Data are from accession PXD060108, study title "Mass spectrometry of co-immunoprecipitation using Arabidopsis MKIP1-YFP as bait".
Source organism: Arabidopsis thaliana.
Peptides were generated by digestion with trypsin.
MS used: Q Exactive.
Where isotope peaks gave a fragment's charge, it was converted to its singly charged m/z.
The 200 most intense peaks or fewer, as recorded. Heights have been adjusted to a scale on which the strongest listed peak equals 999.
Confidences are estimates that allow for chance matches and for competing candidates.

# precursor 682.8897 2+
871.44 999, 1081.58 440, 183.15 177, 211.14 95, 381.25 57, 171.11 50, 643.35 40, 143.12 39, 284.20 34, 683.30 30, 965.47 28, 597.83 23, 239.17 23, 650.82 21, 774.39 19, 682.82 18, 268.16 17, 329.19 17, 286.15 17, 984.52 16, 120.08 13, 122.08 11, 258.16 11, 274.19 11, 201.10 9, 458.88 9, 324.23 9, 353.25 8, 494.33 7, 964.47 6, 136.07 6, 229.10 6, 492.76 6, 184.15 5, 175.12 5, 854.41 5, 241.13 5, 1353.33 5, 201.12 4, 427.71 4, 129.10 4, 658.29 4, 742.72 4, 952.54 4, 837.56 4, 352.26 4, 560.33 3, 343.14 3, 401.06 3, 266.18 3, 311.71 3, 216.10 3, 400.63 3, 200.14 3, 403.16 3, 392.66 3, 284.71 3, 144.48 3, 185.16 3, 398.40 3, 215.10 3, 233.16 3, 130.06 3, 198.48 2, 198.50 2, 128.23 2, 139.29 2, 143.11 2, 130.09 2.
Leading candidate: GLLPIPMNSIGPR, probability 0.99
Modified residues: none
Calculated monoisotopic mass: 1363.7646 Da
Precursor error: +0.2 ppm
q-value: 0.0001
Annotated peaks:
mz,ion
175.12,y1
329.19,y3
643.35,y6
774.39,y7
871.44,y8
984.52,y9
492.76,y9(2+)
1081.58,y10
597.83,y11(2+)
171.11,b2
284.20,b3
381.25,b4
494.33,b5
854.41,y8-17
427.71,y8-17(2+)
266.18,b3-18
143.12,a2
353.25,a4
183.15,int(LP-28)
201.10,int(PM-28)
201.12,int(SI)
211.14,int(LP)
229.10,int(PM)
268.16,int(IGP)
324.23,int(LLP)
343.14,int(PMN)
184.15,int(LP-28) iso1